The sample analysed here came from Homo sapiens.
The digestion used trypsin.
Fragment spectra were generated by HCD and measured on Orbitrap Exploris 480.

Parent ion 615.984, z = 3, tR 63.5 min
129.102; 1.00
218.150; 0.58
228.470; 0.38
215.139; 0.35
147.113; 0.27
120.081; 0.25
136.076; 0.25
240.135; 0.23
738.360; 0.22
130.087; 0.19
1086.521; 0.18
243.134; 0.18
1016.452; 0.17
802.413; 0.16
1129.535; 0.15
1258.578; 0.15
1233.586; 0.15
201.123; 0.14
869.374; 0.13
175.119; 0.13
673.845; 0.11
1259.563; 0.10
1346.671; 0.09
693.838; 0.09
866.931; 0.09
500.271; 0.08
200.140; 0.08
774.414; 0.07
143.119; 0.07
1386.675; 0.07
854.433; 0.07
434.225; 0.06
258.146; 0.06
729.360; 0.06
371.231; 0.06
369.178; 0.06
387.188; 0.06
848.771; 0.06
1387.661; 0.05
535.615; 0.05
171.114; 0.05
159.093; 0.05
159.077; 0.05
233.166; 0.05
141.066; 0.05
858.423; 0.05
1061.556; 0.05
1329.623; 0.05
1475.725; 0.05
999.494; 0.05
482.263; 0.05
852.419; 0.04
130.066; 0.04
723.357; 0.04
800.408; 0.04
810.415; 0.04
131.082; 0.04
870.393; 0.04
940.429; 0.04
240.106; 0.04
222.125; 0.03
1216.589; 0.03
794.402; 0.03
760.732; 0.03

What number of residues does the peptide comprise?
A total of 15 residues.

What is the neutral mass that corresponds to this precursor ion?
With 1.00728 as the proton mass, (m/z − 1.00728) × 3 = 1844.930 Da.

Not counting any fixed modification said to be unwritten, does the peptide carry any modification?
The answer is no.

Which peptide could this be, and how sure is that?
IEKELFSFFRDTDAK (almost certain)

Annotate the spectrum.
  147.113 y_1
  218.150 y_2
  434.225 y_4
  852.419 y_7
  999.494 y_8
  1086.521 y_9
  1233.586 y_10
  1346.671 y_11
  673.845 y_11^2
  1475.725 y_12
  738.360 y_12^2
  802.413 y_13^2
  866.931 y_14^2
  243.134 b_2
  371.231 b_3
  500.271 b_4
  129.102 y_1-H2O
  130.087 y_1-NH3
  200.140 y_2-H2O
  201.123 y_2-NH3
  1329.623 y_11-NH3
  729.360 y_12-H2O^2
  858.423 y_14-NH3^2
  482.263 b_4-H2O
  215.139 a_2
  240.135 int. EK-H2O
  258.146 int. EK
  369.178 int. EKE-H2O
  387.188 int. EKE
  120.081 imm F

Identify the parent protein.
PHD finger protein 3 (PHF3, Q92576), residues 962 to 976.

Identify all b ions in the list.
b2, b3 and b4.

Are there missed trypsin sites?
2 missed, following K3 and R10.

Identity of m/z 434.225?
It is y_4 at m/z 434.225: the last 4 residues (TDAK), charge 1+.